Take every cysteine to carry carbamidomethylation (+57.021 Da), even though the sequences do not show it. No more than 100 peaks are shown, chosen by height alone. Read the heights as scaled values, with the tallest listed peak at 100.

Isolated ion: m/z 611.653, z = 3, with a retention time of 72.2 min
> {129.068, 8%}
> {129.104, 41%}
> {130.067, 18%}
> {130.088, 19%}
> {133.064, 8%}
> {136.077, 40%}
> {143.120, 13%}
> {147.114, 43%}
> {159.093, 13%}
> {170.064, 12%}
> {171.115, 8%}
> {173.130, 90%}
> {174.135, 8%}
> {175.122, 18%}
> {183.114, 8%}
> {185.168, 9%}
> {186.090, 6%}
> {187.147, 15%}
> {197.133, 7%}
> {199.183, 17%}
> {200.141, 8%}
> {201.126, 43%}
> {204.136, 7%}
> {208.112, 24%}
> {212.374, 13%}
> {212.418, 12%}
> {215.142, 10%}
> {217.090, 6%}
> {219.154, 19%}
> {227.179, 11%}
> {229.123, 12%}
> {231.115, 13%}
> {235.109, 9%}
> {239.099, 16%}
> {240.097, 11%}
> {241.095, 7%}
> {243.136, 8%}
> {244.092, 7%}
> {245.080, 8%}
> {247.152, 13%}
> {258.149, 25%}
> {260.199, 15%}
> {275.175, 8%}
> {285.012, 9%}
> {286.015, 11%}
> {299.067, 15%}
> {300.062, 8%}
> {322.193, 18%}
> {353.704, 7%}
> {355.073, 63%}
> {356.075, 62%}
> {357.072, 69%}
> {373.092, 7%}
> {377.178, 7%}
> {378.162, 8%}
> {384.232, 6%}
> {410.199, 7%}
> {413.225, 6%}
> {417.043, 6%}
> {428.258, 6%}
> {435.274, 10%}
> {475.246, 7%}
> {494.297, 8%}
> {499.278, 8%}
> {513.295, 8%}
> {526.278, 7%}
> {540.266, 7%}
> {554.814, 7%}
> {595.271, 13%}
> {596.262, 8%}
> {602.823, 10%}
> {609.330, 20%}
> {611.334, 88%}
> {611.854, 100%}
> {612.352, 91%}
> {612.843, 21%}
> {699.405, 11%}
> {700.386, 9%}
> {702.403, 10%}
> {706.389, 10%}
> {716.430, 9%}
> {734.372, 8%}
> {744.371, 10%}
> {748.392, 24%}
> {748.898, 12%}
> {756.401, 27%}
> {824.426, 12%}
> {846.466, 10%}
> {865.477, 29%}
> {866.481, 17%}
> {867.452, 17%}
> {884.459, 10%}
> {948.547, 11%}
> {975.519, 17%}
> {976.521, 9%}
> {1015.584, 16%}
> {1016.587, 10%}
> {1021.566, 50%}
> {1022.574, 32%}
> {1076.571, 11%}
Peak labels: 147.114 -> y(1) +K, 260.199 -> y(2) +L, 204.136 -> y(3)++ +F, 494.297 -> y(4) +S, 609.330 -> y(5) +D, 756.401 -> y(6) +F, 884.459 -> y(7) +Q, 322.193 -> b(3) +LAH, 435.274 -> b(4) +L, 706.389 -> b(7) +VGD, 353.704 -> b(7)++, 475.246 -> b(9)++ +QD, 129.104 -> y(1)-H2O, 130.088 -> y(1)-NH3
Hits:
1. LAHLVGDQDQFDSFLK, 90%
Modified residues: none
Molecular formula: C83H125N21O26
Calculated mass: 1831.9105 Da
Matched intensity: 13%
Bonds covered: 10 of 15
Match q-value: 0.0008
Taxon: Homo sapiens
Specificity: one end was not made by the enzyme
Order not shown by the fragments: L1-H3, V5-D7, Q8-D9

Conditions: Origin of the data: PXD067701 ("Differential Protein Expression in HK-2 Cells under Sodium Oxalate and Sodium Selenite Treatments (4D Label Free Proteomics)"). The sample analysed here came from Homo sapiens. Experimental condition: strain: HK-2; material: cells; treatment: sodium oxalate. Proteins were digested with trypsin. Setup: Q Exactive, HCD.